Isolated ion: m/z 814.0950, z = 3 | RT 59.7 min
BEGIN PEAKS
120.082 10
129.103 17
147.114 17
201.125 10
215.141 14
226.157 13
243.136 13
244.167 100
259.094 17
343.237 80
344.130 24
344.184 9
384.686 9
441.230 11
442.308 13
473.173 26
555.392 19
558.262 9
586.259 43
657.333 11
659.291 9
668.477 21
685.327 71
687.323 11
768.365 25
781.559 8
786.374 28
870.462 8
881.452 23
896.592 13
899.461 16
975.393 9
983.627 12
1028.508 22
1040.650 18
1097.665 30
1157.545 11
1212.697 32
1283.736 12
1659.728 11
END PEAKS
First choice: PMDELVTLEEADGGSDILLVVPK (prob. 99%)
Molecular formula: C107H178N24O38S
Calculated mass: 2439.2455 Da
Intensity explained: 92%
Protein's organism: Homo sapiens
Order not fixed by the main ion series: P1-D3
Annotation: 129.103 = y1-H2O, 147.114 = y1, 201.125 = internal-VT, 215.141 = internal-TL, 226.157 = y2-H2O, 243.136 = internal-EL, 244.167 = y2, 259.094 = internal-EE, 343.237 = y3, 344.130 = b3, 344.184 = internal-TLE, 442.308 = y4, 473.173 = b4, 555.392 = y5, 558.262 = a5, 586.259 = b5, 657.333 = a6, 668.477 = y6, 685.327 = b6, 768.365 = b7-H2O, 781.559 = y7, 786.374 = b7, 881.452 = b8-H2O, 896.592 = y8, 899.461 = b8, 983.627 = y9, 1028.508 = b9, 1040.650 = y10, 1097.665 = y11, 1157.545 = b10, 1212.697 = y12, 1283.736 = y13, 1659.728 = b16

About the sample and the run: Origin (species): Homo sapiens. Proteolysis: trypsin. Fragmentation type: HCD.